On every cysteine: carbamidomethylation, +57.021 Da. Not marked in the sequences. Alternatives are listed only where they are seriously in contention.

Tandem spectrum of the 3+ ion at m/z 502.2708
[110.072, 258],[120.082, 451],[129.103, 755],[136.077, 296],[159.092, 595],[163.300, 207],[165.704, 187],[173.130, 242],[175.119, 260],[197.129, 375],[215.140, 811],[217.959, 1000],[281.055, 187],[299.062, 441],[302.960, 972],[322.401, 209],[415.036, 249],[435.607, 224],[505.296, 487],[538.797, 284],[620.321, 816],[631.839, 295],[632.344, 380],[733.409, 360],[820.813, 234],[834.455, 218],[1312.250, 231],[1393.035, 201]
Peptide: ELWNKTIDAMKR
Confidence: firm
Mods: none | Formula: C66H109N19O19S | Monoisotopic mass: 1503.7868 Da | Bonds covered: 7 of 11 | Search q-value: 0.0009 | From protein: Probable ribosome biogenesis protein RLP24 (RSL24D1, Q9UHA3) | Protein positions: 84-95 | Protein's organism: Homo sapiens
Fragment annotation:
immonium W	159.092
y1	175.119
a2	215.140
y4	505.296
y9++	538.797
y5	620.321
y10++	631.839
y10++ isotope	632.344
y6	733.409
y7	834.455

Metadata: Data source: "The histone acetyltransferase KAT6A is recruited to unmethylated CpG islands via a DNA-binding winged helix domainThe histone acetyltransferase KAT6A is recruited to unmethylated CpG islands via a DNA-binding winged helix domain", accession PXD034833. Sample: Homo sapiens. Digestion of the proteins employed trypsin. Data were collected with HCD fragmentation on Q Exactive HF.